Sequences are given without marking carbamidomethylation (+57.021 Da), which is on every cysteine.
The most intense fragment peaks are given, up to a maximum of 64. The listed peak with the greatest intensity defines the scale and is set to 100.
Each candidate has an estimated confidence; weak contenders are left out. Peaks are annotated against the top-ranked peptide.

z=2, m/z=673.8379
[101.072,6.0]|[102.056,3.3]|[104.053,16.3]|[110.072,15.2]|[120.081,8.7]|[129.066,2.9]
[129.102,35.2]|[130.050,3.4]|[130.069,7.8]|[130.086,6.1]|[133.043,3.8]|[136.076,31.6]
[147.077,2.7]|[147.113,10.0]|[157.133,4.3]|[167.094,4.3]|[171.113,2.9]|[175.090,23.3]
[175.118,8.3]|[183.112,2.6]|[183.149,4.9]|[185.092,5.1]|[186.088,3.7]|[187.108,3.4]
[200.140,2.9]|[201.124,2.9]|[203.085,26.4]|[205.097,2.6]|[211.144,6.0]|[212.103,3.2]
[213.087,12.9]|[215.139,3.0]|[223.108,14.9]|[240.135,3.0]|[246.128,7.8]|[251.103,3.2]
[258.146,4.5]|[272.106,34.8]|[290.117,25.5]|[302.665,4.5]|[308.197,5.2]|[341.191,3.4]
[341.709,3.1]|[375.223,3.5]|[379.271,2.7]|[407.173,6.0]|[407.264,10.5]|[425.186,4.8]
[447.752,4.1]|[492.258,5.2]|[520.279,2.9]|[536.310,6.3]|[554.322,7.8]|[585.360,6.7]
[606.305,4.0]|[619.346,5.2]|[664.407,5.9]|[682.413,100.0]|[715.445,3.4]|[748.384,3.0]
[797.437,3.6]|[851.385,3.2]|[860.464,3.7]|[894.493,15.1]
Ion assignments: E immonium 102.056; M immonium 104.053; y1-H2O 129.102; y1-NH3 130.086; Y immonium 136.076; y1 147.113; a2 175.090; internal PL-CO 183.149; internal PD-CO 185.092; b2 203.085; internal PL 211.144; internal PD 213.087; internal SY-CO 223.108; internal SY 251.103; y2-H2O 258.146; b3-H2O 272.106; b3 290.117; internal PPL 308.197; y6++ 341.709; y3 375.223; internal PPLV 407.264; y8++ 447.752; y9-H2O++ 520.279; internal PPLVE 536.310; y5 585.360; internal PDPPLV 619.346; y6-H2O 664.407; y6 682.413; y7 797.437; y8 894.493
Interpretation: MASYPDPPLVEK
Match confidence: high
Modified residues: none
Molecular formula: C61H95N13O19S
Error: +1.8 ppm
Intensity explained: 73%
Bond coverage: 8 of 11
Protein: Malic enzyme (EmuJ_001145700, A0A068YNF1)
Location: 628-639
Taxon: Echinococcus multilocularis
Neutral mass: 1345.661 Da

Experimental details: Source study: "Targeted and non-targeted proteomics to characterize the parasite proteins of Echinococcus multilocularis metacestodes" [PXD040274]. Source organism: Echinococcus multilocularis. Sample details: material: metacestode vesicle tissue; method: nanoLC C18, Q Exactive, data-dependent label-free. Proteolysis: trypsin. The peptide ions were fragmented by HCD.